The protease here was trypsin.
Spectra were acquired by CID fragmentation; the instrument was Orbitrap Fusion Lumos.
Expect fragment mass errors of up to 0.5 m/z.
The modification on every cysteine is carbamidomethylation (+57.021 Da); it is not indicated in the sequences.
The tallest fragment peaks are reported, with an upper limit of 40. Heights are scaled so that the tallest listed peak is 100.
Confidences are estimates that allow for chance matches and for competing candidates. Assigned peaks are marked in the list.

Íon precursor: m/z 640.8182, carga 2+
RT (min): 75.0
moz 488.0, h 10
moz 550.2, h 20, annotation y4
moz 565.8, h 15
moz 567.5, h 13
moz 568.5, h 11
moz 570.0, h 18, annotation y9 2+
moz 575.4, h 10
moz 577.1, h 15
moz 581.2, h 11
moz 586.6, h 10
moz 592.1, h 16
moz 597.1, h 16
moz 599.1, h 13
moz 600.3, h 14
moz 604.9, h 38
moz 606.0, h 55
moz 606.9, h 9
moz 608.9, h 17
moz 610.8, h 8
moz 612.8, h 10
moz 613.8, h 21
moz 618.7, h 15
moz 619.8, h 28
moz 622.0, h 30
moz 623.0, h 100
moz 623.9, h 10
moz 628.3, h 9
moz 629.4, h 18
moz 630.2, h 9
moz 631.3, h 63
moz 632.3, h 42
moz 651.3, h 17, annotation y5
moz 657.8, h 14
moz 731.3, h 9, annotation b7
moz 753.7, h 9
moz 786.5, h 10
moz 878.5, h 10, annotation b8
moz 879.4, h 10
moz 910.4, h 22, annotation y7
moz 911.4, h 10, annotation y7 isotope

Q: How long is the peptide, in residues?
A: 11 amino acid residues.

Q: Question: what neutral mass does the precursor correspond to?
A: A neutral mass of 1279.622 Da follows from (m/z − 1.00728) × 2.

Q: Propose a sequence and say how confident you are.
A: AADLCVTFLDR, confident

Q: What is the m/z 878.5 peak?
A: mz=878.5; ion=b8; description=the first 8 residues (AADLCVTF), charge 1+